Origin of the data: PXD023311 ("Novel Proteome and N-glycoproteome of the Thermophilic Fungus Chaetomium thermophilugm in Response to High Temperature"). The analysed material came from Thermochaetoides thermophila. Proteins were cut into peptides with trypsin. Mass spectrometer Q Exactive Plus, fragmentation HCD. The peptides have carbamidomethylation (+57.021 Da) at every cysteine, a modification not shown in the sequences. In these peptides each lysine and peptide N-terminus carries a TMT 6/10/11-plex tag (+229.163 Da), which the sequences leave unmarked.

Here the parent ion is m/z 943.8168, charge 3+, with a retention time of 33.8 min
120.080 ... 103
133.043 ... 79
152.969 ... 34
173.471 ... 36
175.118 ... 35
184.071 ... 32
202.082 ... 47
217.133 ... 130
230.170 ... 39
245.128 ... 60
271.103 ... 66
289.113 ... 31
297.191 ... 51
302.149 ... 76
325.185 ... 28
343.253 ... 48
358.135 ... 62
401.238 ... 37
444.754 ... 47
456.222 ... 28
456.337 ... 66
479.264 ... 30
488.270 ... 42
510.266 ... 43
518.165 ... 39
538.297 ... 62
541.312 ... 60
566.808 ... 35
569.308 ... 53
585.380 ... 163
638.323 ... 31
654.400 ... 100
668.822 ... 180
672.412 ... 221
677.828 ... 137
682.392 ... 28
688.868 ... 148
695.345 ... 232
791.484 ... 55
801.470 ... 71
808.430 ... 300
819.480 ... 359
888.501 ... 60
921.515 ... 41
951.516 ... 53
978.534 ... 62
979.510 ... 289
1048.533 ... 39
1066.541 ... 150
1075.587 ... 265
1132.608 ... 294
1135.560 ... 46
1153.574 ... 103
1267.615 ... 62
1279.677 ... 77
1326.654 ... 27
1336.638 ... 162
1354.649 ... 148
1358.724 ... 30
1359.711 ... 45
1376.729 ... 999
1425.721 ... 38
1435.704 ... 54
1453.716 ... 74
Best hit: ILESFCSSNSVPFGPGILGQTYAR (high)
Modifications: only the fixed ones
Elemental formula: C124[13C]4H198N31[15N]O38S
Calculated monoisotopic mass: 2828.4370 Da
Precursor mass error: -3.0 ppm
Precursor neutral mass: 2828.429 Da
Order not shown by the fragments: T21-A23
Peaks accounted for: imm F 120.080; imm C(cam) 133.043; y1 175.118; int. SN-H2O 184.071; int. SN 202.082; int. PF-CO 217.133; tag ion 230.170; int. PF 245.128; int. SSN-H2O 271.103; int. SSN 289.113; int. PFG 302.149; int. GPGI 325.185; b1 343.253; int. PFGPG 456.222; b2 456.337; y4 510.266; y10 2+ 538.297; y11 2+ 566.808; int. PFGPGI 569.308; b3 585.380; y5 638.323; b4-H2O 654.400; b4 672.412; y13 2+ 688.868; y6 695.345; a5 791.484; b5-H2O 801.470; y7 808.430; b5 819.480; y8 921.515; a6 951.516; y9 978.534; b6 979.510; b7-H2O 1048.533; b7 1066.541; y10 1075.587; y11 1132.608; b8-H2O 1135.560; b8 1153.574; b9 1267.615; y12 1279.677; a10 1326.654; b10-H2O 1336.638; b10 1354.649; y13-H2O 1358.724; y13-NH3 1359.711; y13 1376.729; a11 1425.721; b11-H2O 1435.704; b11 1453.716